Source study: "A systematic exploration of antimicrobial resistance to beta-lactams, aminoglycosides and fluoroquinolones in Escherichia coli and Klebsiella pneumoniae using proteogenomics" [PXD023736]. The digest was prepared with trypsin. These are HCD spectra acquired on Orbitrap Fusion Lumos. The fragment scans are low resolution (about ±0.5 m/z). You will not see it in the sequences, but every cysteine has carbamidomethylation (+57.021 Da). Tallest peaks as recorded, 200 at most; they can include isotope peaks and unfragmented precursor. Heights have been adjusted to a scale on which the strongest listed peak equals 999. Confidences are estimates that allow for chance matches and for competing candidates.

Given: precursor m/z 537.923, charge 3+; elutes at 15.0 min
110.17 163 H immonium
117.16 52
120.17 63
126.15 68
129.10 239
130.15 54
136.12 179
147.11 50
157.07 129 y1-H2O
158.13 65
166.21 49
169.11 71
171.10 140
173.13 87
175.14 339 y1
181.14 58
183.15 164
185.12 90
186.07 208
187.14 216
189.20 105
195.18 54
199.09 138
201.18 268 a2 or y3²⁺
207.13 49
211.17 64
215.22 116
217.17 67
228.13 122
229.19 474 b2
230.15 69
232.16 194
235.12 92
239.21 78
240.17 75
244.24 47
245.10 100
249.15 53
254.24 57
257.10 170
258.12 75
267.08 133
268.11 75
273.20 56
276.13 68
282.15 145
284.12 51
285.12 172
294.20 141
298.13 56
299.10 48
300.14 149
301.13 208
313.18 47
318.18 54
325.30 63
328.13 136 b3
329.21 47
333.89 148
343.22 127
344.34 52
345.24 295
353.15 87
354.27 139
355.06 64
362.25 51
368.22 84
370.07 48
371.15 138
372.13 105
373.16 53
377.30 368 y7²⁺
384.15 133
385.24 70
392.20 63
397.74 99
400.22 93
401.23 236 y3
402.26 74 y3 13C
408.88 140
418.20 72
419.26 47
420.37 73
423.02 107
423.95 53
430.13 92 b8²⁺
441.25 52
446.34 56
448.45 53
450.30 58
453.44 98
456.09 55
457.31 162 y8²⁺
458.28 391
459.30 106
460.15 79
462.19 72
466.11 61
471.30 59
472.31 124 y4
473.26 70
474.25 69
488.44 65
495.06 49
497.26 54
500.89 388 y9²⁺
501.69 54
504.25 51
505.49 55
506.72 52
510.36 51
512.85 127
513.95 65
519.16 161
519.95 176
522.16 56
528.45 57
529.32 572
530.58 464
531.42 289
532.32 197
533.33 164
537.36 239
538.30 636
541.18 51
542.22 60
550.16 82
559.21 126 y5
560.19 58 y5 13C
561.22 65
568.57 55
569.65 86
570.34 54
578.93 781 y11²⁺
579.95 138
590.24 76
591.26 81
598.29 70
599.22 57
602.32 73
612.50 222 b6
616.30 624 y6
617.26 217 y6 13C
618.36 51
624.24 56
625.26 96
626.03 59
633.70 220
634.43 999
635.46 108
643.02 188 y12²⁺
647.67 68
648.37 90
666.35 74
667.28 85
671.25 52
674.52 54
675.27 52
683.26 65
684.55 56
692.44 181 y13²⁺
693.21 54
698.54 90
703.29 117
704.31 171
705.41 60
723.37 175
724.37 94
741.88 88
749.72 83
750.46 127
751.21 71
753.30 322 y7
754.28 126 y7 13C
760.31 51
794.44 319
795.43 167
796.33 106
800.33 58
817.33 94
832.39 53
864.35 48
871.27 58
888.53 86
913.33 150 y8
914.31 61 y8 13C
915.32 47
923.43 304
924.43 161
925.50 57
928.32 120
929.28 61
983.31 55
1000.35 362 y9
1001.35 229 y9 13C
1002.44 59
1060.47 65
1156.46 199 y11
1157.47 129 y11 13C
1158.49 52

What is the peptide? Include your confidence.
IDVQGVSCHGSAPER
Assignment confidence: 0.99
Runners-up: none

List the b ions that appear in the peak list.
b2, b3, b6 and b8.